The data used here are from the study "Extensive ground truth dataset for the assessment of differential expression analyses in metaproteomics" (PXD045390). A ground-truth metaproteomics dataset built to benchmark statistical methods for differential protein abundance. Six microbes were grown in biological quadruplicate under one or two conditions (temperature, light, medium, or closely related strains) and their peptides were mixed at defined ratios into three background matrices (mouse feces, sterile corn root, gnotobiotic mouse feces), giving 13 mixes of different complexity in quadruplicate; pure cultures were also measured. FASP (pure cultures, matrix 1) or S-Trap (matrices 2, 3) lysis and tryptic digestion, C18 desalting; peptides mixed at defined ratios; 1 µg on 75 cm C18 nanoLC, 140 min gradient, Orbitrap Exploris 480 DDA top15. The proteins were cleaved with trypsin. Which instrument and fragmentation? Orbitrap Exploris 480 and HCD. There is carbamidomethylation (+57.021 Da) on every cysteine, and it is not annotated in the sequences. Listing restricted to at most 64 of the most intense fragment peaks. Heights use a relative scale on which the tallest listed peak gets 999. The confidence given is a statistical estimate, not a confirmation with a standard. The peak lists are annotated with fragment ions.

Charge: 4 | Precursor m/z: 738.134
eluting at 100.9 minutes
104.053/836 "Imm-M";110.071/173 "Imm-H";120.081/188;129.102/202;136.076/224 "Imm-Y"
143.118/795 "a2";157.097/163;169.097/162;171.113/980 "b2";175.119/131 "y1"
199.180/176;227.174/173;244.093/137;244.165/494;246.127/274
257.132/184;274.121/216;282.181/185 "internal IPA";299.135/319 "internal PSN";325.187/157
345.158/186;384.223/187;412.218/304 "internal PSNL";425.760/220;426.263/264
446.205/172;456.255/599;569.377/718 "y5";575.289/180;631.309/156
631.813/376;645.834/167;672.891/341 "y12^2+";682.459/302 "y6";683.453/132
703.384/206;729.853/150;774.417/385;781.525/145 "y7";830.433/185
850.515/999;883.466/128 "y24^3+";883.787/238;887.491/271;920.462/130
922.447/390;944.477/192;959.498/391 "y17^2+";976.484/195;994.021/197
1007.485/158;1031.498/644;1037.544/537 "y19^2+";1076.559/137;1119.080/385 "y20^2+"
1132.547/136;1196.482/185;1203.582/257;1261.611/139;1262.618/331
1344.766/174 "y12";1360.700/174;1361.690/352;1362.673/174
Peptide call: AVMPSNLYGVGDTYHPQNSHVIPALLR
Assignment confidence: fairly confident
Runners-up: none in contention
Modifications: none; Chemical formula: C132H205N37O38S; Intensity explained: 38%; Bonds covered: 10 of 26; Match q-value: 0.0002; Protein's organism: Rhizobium johnstonii; Stretches of unproven order: A1-V2, P4-L7, G9-V10, G11-H15, P16-H20, P23-L26
Further peaks fit a co-eluting peptide: CIATPDM(+15.99)MPLVGR (2+, m/z 738.85): 274.121 (b2); 345.158 (b3); 446.205 (b4); 1031.498 (y9); 1132.547 (y10); 1203.582 (y11)